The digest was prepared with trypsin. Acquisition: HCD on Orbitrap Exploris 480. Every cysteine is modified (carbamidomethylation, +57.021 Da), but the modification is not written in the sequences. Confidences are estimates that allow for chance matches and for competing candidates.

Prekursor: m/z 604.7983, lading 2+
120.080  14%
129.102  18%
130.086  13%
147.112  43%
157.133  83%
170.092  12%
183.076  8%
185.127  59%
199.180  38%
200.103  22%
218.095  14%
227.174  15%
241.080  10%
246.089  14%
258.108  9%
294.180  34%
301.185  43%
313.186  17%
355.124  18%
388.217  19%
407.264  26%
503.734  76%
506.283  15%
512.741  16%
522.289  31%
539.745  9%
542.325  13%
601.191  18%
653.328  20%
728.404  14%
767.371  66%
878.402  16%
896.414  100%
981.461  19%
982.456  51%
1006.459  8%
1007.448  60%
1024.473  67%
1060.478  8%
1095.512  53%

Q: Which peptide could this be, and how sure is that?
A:
- LAQENMDLFK, probability 99%

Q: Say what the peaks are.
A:
mz,ion
120.08,Imm-F
129.10,y1-18
130.09,y1-17
147.11,y1
157.13,a2
185.13,b2
200.10,internal-AQ
218.10,internal-NM-28
246.09,internal-NM
258.11,internal-QE
294.18,y2
313.19,b3
407.26,y3
503.73,y8-18^2
512.74,y8^2
522.29,y4
539.75,y9-17^2
653.33,y5
767.37,y6
878.40,y7-18
896.41,y7
1006.46,y8-18
1007.45,y8-17
1024.47,y8
1095.51,y9

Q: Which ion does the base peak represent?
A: m/z 896.414, ion y7, the last 7 residues (ENMDLFK), charge 1+.

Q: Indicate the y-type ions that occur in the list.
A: y1, y2, y3, y4, y5, y6, y7, y8 and y9.